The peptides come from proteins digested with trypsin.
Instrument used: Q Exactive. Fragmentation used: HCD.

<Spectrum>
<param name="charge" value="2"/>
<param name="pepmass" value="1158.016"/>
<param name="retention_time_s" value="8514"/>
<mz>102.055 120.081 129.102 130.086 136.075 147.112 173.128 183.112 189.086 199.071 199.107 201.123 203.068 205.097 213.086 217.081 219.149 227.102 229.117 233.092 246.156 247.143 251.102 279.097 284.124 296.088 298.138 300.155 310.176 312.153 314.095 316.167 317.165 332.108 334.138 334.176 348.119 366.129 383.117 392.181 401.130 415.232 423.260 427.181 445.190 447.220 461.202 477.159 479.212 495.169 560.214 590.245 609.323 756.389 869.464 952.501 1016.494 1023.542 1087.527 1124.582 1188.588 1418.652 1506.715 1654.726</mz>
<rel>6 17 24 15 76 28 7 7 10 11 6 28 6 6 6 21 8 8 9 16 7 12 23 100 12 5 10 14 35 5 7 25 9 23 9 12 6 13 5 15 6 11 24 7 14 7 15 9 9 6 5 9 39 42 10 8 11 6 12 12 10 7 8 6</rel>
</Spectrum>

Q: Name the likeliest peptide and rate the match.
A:
1. YDLSEDSSTETAM[+15.9949]IFGELYK 99%

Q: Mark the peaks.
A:
279.097: b2
136.075: imm Y
756.389: y6
609.323: y5
310.176: y2
147.112: y1
201.123: int LS
423.260: y3
129.102: y1-H2O
332.108: int SED
251.102: a2
217.081: int SE
120.081: imm F
461.202: b4-H2O
130.086: y1-NH3
392.181: b3
445.190: int DLSE
300.155: int GEL
199.071: int SE-H2O
869.464: y7
1188.588: y10
189.086: int ST
334.138: int FGE
590.245: b5-H2O
229.117: int DL
479.212: b4
183.112: int LS-H2O
314.095: int SED-H2O
447.220: int IFGE
173.128: int LS-CO
102.055: imm E
1023.542: y9-CH4SO
205.097: int FG